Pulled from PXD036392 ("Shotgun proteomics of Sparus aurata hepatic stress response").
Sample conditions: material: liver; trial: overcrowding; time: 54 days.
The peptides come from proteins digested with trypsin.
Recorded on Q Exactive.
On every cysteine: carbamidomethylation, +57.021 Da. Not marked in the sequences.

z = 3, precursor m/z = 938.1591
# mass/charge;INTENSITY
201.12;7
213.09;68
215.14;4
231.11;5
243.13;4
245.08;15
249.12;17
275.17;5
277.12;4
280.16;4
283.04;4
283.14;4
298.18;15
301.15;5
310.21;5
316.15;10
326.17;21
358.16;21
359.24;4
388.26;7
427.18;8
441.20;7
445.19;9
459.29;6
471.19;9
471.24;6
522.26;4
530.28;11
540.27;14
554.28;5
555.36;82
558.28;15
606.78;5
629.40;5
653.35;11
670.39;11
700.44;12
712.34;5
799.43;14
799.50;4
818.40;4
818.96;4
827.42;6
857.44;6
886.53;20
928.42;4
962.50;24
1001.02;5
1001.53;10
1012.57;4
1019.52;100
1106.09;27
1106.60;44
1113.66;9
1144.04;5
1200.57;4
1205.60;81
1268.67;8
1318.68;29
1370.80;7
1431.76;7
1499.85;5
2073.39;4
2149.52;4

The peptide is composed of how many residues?
Number of residues: 28.

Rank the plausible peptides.
  EFPDIPIGYSGHESGINISVAAVALGAK (prob. 0.99)

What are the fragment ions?
- 275.17: y3
- 388.26: y4
- 459.29: y5
- 629.40: y7
- 700.44: y8
- 799.50: y9
- 886.53: y10
- 1113.66: y12
- 1370.80: y15
- 1499.85: y16
- 818.96: y17^2
- 1001.02: y21^2
- 1106.09: y23^2
- 1268.67: y26^2
- 277.12: b2
- 201.12: y2-NH3
- 471.19: b4-H2O
- 249.12: a2
- 1001.53: y21^2+i
- 1106.60: y23^2+i